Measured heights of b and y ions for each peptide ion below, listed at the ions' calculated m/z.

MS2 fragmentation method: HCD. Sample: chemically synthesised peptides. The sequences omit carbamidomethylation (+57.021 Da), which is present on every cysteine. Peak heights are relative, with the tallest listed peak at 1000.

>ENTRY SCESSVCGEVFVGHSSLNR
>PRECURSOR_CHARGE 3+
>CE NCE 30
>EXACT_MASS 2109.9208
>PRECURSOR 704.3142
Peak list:
175.12   467 "y1"
248.07   831 "b2"
377.11   156 "b3"
576.31   136 "y5"
651.33   359 "y12 2+"
731.35   789 "y13 2+"
770.39   1000 "y7"
780.88   205 "y14 2+"
867.92   714 "y16 2+"
869.46   412 "y8"
932.44   406 "y17 2+"
1016.53   688 "y9"
1115.60   192 "y10"

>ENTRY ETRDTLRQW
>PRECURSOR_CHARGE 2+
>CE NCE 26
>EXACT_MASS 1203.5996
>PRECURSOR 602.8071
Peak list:
205.10   34 "y1"
333.16   26 "y2"
387.20   24 "b3"
436.73   101 "b7 2+"
487.76   18 "y7 2+"
489.26   26 "y3"
500.76   115 "b8 2+"
502.23   77 "b4"
538.29   1000 "y8 2+"
703.39   109 "y5"
716.36   31 "b6"
818.42   63 "y6"

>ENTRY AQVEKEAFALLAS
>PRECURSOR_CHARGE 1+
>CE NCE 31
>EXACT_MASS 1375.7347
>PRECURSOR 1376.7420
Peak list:
200.10   459 "b2"
299.17   376 "b3"
428.21   331 "b4"
556.31   234 "b5"
685.35   830 "b6"
756.39   859 "b7"
903.46   604 "b8"
949.54   78 "y9"
974.49   772 "b9"
1087.58   1000 "b10"
1200.66   776 "b11"
1271.70   514 "b12"

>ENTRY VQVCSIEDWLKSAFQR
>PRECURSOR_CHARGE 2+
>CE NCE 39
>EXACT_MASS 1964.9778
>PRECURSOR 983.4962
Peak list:
175.12   163 "y1"
228.13   1000 "b2"
303.18   50 "y2"
327.20   165 "b3"
450.25   79 "y3"
487.23   18 "b4"
521.28   97 "y4"
608.32   318 "y5"
736.41   280 "y6"
820.40   18 "y13 2+"
849.49   180 "y7"
1035.57   529 "y8"
1150.60   200 "y9"
1279.64   285 "y10"
1392.73   104 "y11"
1479.76   176 "y12"
1639.79   155 "y13"
1738.86   90 "y14"

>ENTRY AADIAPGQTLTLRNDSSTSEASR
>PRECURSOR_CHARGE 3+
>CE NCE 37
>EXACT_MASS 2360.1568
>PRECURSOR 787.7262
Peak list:
143.08   204 "b2"
175.12   111 "y1"
258.11   598 "b3"
333.19   88 "y3"
371.19   148 "b4"
442.23   39 "b5"
549.26   32 "y5"
605.28   32 "y11 2+"
661.82   35 "y12 2+"
712.34   32 "y13 2+"
768.88   50 "y14 2+"
819.41   95 "y15 2+"
824.37   189 "y8"
883.44   28 "y16 2+"
911.95   154 "y17 2+"
960.47   1000 "y18 2+"
995.99   267 "y19 2+"
1052.54   43 "y20 2+"
1110.05   43 "y21 2+"